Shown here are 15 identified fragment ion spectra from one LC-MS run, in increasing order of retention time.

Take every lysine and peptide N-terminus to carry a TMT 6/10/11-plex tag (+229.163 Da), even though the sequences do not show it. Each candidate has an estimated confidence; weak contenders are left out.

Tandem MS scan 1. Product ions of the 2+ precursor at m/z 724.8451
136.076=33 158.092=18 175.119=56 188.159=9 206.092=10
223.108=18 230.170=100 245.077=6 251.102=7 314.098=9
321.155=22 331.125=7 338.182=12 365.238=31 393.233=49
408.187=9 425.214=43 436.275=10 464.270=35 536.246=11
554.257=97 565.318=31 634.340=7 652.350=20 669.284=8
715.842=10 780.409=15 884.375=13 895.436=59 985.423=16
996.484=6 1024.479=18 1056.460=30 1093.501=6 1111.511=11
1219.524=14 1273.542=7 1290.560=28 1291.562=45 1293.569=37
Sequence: YATSQDESYR
Match confidence: secure
Modified residues: only the fixed ones
Matched intensity: 84%
Bonds covered: 9 of 9
Order not fixed by the main ion series: none
Ion assignments: y1 175.119, y2 338.182, y3 425.214, y4 554.257, y5 669.284, y7 884.375, y8 985.423, y9 1056.460, b1 393.233, b2 464.270, b3 565.318, b4 652.350, b5 780.409, b6 895.436, b7 1024.479, b8 1111.511, y1-NH3 158.092, y2-NH3 321.155, y3-NH3 408.187, y4-H2O 536.246, b4-H2O 634.340, b8-H2O 1093.501, a1 365.238, a2 436.275, a7 996.484, parent-H2O++ 715.842, internal-SY-CO 223.108, internal-DE 245.077, internal-SY 251.102, internal-SQD 331.125, imm Y 136.076, intact tag 230.170

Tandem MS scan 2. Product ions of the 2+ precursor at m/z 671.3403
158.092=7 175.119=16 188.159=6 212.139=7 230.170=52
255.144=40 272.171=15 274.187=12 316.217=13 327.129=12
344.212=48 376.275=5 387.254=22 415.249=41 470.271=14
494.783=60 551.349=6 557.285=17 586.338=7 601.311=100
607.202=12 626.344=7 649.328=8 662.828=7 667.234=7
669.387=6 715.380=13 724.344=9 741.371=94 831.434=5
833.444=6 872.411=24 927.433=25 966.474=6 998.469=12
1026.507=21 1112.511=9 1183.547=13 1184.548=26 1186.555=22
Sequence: NAPNDMPTPR
Match confidence: secure
Modified residues: only the fixed ones
Matched intensity: 67%
Bonds covered: 7 of 9
From protein: non-specific serine/threonine protein kinase (Vps15, Q9VHH2)
Order not fixed by the main ion series: P3-N4, P7-T8
Ion assignments: y1 175.119, y2 272.171, y4 470.271, y5 601.311, y8 927.433, y9 998.469, b1 344.212, b2 415.249, b4 626.344, b5 741.371, b6 872.411, y1-NH3 158.092, y2-NH3 255.144, b5-NH3 724.344, a1 316.217, a2 387.254, parent-NH3++ 662.828, internal-PND 327.129, intact tag 230.170

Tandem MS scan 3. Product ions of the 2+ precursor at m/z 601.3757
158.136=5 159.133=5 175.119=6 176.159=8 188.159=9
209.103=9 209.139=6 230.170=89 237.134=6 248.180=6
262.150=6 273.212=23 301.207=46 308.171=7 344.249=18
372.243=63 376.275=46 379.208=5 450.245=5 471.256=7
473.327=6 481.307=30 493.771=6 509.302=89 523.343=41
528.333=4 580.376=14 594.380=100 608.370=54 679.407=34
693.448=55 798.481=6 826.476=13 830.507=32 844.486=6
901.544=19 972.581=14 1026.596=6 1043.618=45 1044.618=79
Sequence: AAHVAFK
Match confidence: secure
Modified residues: only the fixed ones
Matched intensity: 78%
Bonds covered: 6 of 6
From protein: Gag protein (gag, O01350)
Order not fixed by the main ion series: none
Ion assignments: y1 376.275, y2 523.343, y3 594.380, y4 693.448, y5 830.507, y6 901.544, b1 301.207, b2 372.243, b3 509.302, b4 608.370, b5 679.407, b6 826.476, a1 273.212, a2 344.249, a3 481.307, a4 580.376, a6 798.481, internal-AH 209.103, internal-HV-CO 209.139, internal-HV 237.134, internal-AHV 308.171, internal-AHVA 379.208, intact tag 230.170

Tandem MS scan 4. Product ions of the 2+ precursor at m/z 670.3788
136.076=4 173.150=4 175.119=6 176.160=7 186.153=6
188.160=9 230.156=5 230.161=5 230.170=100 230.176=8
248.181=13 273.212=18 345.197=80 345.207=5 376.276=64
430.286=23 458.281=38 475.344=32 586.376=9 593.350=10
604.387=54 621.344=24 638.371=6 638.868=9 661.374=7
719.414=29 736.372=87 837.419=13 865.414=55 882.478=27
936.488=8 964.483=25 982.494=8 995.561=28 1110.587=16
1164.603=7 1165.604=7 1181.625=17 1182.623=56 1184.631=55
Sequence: DLYDEVK
Match confidence: secure
Modified residues: only the fixed ones
Matched intensity: 73%
Bonds covered: 6 of 6
From protein: H/ACA ribonucleoprotein complex subunit 2 (NHP2, Q9V3U2)
Order not fixed by the main ion series: none
Ion assignments: y1 376.276, y2 475.344, y3 604.387, y4 719.414, y5 882.478, y6 995.561, b1 345.197, b2 458.281, b3 621.344, b4 736.372, b5 865.414, b6 964.483, y3-H2O 586.376, a2 430.286, a3 593.350, a5 837.419, a6 936.488, parent-H2O++ 661.374, imm Y 136.076, intact tag 230.170

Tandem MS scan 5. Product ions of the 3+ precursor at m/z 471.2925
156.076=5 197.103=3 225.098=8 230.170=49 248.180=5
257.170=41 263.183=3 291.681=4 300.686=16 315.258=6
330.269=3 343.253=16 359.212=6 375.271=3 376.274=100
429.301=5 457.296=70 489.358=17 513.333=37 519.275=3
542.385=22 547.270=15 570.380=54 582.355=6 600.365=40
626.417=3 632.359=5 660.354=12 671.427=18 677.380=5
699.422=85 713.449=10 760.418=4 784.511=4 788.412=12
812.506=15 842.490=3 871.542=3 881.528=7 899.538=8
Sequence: LNLELSHK
Match confidence: secure
Modified residues: only the fixed ones
Matched intensity: 86%
Bonds covered: 7 of 7
From protein: Phosphatidylinositol 4-kinase alpha (Pi4KIIIalpha, Q9U1K8)
Order not fixed by the main ion series: none
Ion assignments: y1 376.274, y2 513.333, y2++ 257.170, y3 600.365, y3++ 300.686, y4 713.449, y5 842.490, b1 343.253, b2 457.296, b3 570.380, b4 699.422, b5 812.506, b6 899.538, y3-H2O 582.355, y3-H2O++ 291.681, b6-H2O 881.528, a1 315.258, a2 429.301, a3 542.385, a4 671.427, a5 784.511, a6 871.542, internal-SH-CO 197.103, internal-SH 225.098, intact tag 230.170

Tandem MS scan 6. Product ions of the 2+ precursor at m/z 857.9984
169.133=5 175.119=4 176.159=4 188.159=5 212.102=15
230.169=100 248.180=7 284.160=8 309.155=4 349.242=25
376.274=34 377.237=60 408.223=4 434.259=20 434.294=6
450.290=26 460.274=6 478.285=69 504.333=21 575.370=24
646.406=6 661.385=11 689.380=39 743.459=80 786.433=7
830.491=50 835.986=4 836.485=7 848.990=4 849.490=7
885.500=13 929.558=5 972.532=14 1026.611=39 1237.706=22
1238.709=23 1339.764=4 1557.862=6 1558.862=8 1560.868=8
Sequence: FTPNPVSPAAQK
Match confidence: secure
Modified residues: only the fixed ones
Matched intensity: 89%
Bonds covered: 10 of 11
Order not fixed by the main ion series: P3-N4
Ion assignments: y1 376.274, y2 504.333, y3 575.370, y4 646.406, y5 743.459, y6 830.491, y7 929.558, y8 1026.611, y10 1237.706, b1 377.237, b2 478.285, b4 689.380, b5 786.433, b6 885.500, b7 972.532, b2-H2O 460.274, a1 349.242, a2 450.290, a4 661.385, parent-H2O++ 848.990, parent-NH3++ 849.490, internal-PN 212.102, internal-PVS 284.160, internal-PNP 309.155, internal-PNPV 408.223, intact tag 230.169, y10 isotope 1238.709

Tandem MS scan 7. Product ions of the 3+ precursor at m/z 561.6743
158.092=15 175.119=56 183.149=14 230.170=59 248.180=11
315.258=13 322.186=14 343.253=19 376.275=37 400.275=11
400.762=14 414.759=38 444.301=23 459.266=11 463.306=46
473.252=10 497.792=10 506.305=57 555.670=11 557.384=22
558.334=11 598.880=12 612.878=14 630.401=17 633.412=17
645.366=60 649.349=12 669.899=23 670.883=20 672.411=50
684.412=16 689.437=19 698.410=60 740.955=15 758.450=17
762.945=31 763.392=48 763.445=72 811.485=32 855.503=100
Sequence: LTLDRPISVNGIR
Match confidence: secure
Modified residues: only the fixed ones
Matched intensity: 63%
Bonds covered: 12 of 12
Order not fixed by the main ion series: none
Ion assignments: y1 175.119, y4 459.266, y5 558.334, y6 645.366, y7 758.450, y8 855.503, y9++ 506.305, y12++ 670.883, b1 343.253, b2 444.301, b3 557.384, b4 672.411, b5++ 414.759, b9++ 612.878, b10++ 669.899, b11++ 698.410, y1-NH3 158.092, y9-NH3++ 497.792, b5-NH3 811.485, a1 315.258, parent-H2O+++ 555.670, intact tag 230.170

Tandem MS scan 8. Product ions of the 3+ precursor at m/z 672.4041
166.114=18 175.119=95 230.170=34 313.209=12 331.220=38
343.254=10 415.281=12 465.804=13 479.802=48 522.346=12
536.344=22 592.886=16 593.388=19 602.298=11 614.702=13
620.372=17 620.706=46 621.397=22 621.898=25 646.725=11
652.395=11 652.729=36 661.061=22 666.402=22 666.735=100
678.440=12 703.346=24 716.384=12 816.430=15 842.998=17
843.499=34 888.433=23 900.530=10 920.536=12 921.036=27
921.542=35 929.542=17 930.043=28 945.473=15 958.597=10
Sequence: IKEEILGLSQDRR
Match confidence: secure
Modified residues: only the fixed ones
Matched intensity: 57%
Bonds covered: 8 of 12
From protein: Synapse-associated protein of 47 kDa (Sap47, Q960T2)
Order not fixed by the main ion series: K2-E3, L8-D11
Ion assignments: y1 175.119, y2 331.220, y2++ 166.114, b1 343.254, b3++ 415.281, b4 958.597, b4++ 479.802, b5++ 536.344, b6++ 592.886, b7++ 621.397, b11++ 842.998, y2-H2O 313.209, parent-H2O+++ 666.402, parent-NH3+++ 666.735, intact tag 230.170, b6++ isotope 593.388, b7++ isotope 621.898, b11++ isotope 843.499
Likely interfering peptide: QEDTLEALGDASFVHR, 3+, precursor 673.01. Ions: b3 602.298, b4 703.346, y6 716.384, b5 816.430, y8 888.433, b6 945.473

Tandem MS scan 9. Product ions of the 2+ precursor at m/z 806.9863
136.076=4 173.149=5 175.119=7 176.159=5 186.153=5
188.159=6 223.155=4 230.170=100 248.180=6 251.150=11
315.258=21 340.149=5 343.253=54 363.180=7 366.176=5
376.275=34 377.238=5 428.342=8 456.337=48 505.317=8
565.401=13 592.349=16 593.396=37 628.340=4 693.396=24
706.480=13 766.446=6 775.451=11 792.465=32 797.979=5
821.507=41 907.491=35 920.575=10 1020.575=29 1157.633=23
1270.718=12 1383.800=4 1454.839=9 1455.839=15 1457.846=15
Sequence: LLHLDVTSEK
Match confidence: secure
Modified residues: only the fixed ones
Matched intensity: 83%
Bonds covered: 9 of 9
From protein: GH26015p (Dmel\CG8888, Q7K3N4)
Order not fixed by the main ion series: none
Ion assignments: y1 376.275, y2 505.317, y3 592.349, y4 693.396, y5 792.465, y6 907.491, y7 1020.575, y8 1157.633, y9 1270.718, b1 343.253, b2 456.337, b3 593.396, b4 706.480, b5 821.507, b6 920.575, a1 315.258, a2 428.342, a3 565.401, parent-H2O++ 797.979, internal-LH-CO 223.155, internal-LH 251.150, internal-HLD 366.176, intact tag 230.170

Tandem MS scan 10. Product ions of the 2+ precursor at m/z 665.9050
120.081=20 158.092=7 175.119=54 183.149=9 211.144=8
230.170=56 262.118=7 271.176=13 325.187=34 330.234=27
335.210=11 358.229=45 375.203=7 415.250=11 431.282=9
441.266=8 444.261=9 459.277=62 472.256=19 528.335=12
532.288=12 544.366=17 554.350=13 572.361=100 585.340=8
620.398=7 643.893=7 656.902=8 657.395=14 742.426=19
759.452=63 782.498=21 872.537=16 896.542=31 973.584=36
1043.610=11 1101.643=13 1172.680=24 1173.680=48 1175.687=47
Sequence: QTIPINFIR
Match confidence: secure
Modified residues: only the fixed ones
Matched intensity: 80%
Bonds covered: 7 of 8
Order not fixed by the main ion series: P4-I5
Ion assignments: y1 175.119, y6 759.452, y7 872.537, y8 973.584, b1 358.229, b2 459.277, b3 572.361, b5 782.498, b6 896.542, b7 1043.610, y1-NH3 158.092, y2-NH3 271.176, y4-NH3 532.288, y6-NH3 742.426, b2-H2O 441.266, b3-H2O 554.350, a1 330.234, a2 431.282, a3 544.366, parent-H2O++ 656.902, parent-NH3++ 657.395, internal-IP-CO 183.149, internal-IP 211.144, internal-NF 262.118, internal-PIN 325.187, internal-INF 375.203, internal-PINF 472.256, internal-PINFI 585.340, imm F 120.081, intact tag 230.170

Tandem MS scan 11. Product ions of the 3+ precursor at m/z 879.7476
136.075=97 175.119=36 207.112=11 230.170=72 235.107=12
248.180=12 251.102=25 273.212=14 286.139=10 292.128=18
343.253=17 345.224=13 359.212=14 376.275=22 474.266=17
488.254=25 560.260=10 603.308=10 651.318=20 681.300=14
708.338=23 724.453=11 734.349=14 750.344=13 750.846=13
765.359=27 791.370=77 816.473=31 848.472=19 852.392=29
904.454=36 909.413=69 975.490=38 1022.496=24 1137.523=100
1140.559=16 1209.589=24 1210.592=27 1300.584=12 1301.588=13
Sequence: EEYGGSGLDYQAYAIGMEEVAR
Match confidence: secure
Modified residues: only the fixed ones
Matched intensity: 80%
Bonds covered: 19 of 21
Order not fixed by the main ion series: A12-Y13, V20-A21
Ion assignments: y1 175.119, y3 345.224, y4 474.266, y5 603.308, y6 734.349, y7 791.370, y8 904.454, y9 975.490, y11 1209.589, b1 359.212, b2 488.254, b3 651.318, b4 708.338, b5 765.359, b6 852.392, b7 909.413, b8 1022.496, b9 1137.523, b10 1300.584, internal-AY-CO 207.112, internal-AY 235.107, internal-GLD 286.139, internal-YQ 292.128, imm Y 136.075, intact tag 230.170, y11 isotope 1210.592, b10 isotope 1301.588

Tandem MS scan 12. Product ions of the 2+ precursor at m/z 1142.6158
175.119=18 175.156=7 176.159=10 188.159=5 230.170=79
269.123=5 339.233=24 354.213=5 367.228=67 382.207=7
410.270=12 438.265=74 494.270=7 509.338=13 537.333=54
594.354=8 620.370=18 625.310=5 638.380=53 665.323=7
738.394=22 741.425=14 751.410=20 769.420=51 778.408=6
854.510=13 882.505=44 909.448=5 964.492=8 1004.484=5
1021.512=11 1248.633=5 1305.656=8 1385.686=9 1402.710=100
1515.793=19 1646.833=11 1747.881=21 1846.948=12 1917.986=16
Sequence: HAVTMLPGGGIGPELMGYVR
Match confidence: probable
Modified residues: only the fixed ones
Matched intensity: 94%
Bonds covered: 14 of 19
From protein: Isocitrate dehydrogenase (NAD(+)) 3 non-catalytic subunit gamma, isoform A (Idh3g, Q8MT18)
Order not fixed by the main ion series: G9-I11, P13-E14, G17-V19
Ion assignments: y1 175.119, y4 494.270, y5 625.310, y6 738.394, y8 964.492, y9 1021.512, y12 1248.633, y13 1305.656, y14 1402.710, y15 1515.793, y16 1646.833, y17 1747.881, y18 1846.948, y19 1917.986, b1 367.228, b2 438.265, b3 537.333, b4 638.380, b5 769.420, b6 882.505, y9-NH3 1004.484, y14-NH3 1385.686, b4-H2O 620.370, b5-H2O 751.410, a1 339.233, a2 410.270, a3 509.338, a5 741.425, a6 854.510, internal-PGGG 269.123, internal-PGGGI 382.207, intact tag 230.170

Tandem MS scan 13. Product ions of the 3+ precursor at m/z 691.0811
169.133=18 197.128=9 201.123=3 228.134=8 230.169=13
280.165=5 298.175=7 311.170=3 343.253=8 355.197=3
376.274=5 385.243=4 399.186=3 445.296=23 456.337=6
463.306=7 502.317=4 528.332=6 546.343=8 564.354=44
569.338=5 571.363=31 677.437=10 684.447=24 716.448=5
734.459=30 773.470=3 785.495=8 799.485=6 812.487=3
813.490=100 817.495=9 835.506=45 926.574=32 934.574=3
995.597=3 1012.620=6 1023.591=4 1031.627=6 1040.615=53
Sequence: IIDLEINPVTGLTSK
Match confidence: secure
Modified residues: only the fixed ones
Matched intensity: 93%
Bonds covered: 14 of 14
From protein: Cytochrome c oxidase subunit 4 (COX4, Q9VIQ8)
Order not fixed by the main ion series: none
Ion assignments: y1 376.274, y2 463.306, y3 564.354, y4 677.437, y5 734.459, y6 835.506, y7 934.574, y8 1031.627, b1 343.253, b2 456.337, b3 571.363, b4 684.447, b5 813.490, b6 926.574, b7 1040.615, y2-H2O 445.296, y3-H2O 546.343, y5-H2O 716.448, y6-H2O 817.495, b7-NH3 1023.591, a5 785.495, a7 1012.620, internal-PV-CO 169.133, internal-PV 197.128, internal-VT 201.123, internal-IN 228.134, internal-PVT-H2O 280.165, internal-PVT 298.175, internal-NPV 311.170, internal-PVTG 355.197, intact tag 230.169

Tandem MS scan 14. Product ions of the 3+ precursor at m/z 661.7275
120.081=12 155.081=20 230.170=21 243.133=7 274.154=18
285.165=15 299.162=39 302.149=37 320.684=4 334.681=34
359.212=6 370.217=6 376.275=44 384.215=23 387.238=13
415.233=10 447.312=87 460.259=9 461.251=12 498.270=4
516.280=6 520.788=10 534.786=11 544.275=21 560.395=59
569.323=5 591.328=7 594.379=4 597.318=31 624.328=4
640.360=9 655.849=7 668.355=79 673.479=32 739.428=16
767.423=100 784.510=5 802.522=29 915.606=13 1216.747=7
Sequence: ETHAVPGFLELLAK
Match confidence: secure
Modified residues: only the fixed ones
Matched intensity: 90%
Bonds covered: 12 of 13
From protein: Ribonuclease Z, mitochondrial (RNaseZ, Q8MKW7)
Order not fixed by the main ion series: P6-G7
Ion assignments: y1 376.275, y2 447.312, y3 560.395, y4 673.479, y5 802.522, y6 915.606, y9 1216.747, b1 359.212, b2 460.259, b3 597.318, b3++ 299.162, b4 668.355, b4++ 334.681, b5 767.423, b5++ 384.215, b7++ 461.251, b8++ 534.786, b9++ 591.328, b10++ 655.849, y5-H2O 784.510, a3 569.323, a4 640.360, a5 739.428, internal-PG 155.081, internal-LE 243.133, internal-PGF 302.149, internal-PGFL 415.233, internal-PGFLE 544.275, imm F 120.081, intact tag 230.170

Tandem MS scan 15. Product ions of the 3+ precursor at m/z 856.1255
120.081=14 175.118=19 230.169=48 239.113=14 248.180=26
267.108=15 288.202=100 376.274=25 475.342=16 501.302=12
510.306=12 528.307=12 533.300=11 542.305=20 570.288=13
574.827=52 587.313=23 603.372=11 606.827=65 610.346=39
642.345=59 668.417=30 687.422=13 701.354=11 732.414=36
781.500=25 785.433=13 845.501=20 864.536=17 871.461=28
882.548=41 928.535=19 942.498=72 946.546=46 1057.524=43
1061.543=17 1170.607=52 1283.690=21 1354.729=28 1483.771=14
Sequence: M(+15.99)LLELTHEAIIDAGLNPSDLR
Match confidence: secure
Modified residues: oxidation on M1
Matched intensity: 77%
Bonds covered: 15 of 20
Order not fixed by the main ion series: M1-L3, G14-L15, P17-D19
Ion assignments: y1 175.118, y2 288.202, y5 587.313, y6 701.354, y8 871.461, y9 942.498, y10 1057.524, y11 1170.607, y13 1354.729, y14 1483.771, b3 603.372, b4 732.414, b5 845.501, b6 946.546, b7++ 542.305, b8++ 606.827, b9 1283.690, b9++ 642.345, y5-NH3 570.288, b4-CH4SO 668.417, b5-CH4SO 781.500, b6-CH4SO 882.548, b6-H2O 928.535, b7-H2O++ 533.300, internal-TH 239.113, internal-HE 267.108, intact tag 230.169

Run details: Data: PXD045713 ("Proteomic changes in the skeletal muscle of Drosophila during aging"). The sample derives from Drosophila melanogaster. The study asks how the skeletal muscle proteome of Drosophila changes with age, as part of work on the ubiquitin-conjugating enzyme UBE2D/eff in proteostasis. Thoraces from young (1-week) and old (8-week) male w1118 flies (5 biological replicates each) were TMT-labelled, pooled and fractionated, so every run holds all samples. Recorded for this sample: run type: fraction series; strain: w1118; material: thorax (skeletal muscle), male; mixed conditions: age 1 week and 8 weeks; fraction: 3. The proteins underwent trypsin digestion. Instrument: Orbitrap Fusion; fragmentation: HCD.